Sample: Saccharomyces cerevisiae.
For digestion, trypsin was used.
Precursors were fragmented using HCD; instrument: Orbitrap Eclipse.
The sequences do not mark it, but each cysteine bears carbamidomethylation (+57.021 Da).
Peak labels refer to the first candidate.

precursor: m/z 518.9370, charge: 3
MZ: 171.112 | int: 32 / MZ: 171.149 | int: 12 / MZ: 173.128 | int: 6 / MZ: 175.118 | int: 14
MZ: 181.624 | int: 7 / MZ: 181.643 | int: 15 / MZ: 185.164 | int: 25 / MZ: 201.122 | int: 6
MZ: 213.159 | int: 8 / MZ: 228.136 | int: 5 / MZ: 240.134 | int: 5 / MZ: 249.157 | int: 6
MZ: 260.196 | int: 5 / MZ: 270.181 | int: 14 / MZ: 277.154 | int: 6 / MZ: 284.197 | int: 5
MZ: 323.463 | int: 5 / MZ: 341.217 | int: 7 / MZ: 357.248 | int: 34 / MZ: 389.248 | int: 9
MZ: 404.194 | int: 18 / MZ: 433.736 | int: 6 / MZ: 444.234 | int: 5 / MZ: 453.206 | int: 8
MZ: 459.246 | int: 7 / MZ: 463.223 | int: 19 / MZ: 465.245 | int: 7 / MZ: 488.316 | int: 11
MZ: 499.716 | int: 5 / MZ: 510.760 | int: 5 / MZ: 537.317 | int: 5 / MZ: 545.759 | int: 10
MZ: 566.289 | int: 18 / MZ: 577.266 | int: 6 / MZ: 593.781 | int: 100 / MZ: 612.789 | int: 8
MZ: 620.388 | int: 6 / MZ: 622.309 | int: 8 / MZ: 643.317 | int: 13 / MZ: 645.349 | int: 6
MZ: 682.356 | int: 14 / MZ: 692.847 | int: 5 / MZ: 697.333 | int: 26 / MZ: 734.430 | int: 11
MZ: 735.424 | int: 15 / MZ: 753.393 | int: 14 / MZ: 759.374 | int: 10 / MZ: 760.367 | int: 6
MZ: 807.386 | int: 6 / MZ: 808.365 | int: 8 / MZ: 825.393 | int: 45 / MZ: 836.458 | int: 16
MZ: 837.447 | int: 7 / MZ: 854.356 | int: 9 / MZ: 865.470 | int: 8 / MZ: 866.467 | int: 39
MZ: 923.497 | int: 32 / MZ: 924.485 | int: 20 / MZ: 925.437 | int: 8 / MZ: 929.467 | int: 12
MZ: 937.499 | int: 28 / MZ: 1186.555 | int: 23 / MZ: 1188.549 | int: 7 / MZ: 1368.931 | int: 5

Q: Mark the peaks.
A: 171.112 [b(2)], 175.118 [y(1)], 270.181 [b(3)], 459.246 [y(3)], 465.245 [y(7)^2], 593.781 [y(9)^2], 622.309 [y(4)], 643.317 [y(10)^2], 692.847 [y(11)^2], 759.374 [y(5)], 929.467 [y(7)], 1186.555 [y(9)]

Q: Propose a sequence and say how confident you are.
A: VAVVPCGLHYFHR 0.99
Another precursor seems to contribute: LVQMLYDR/2 at m/z 519.28, with 213.159 [b(2)], 341.217 [b(3)], 453.206 [y(3)], 566.289 [y(4)], 697.333 [y(5)], 825.393 [y(6)]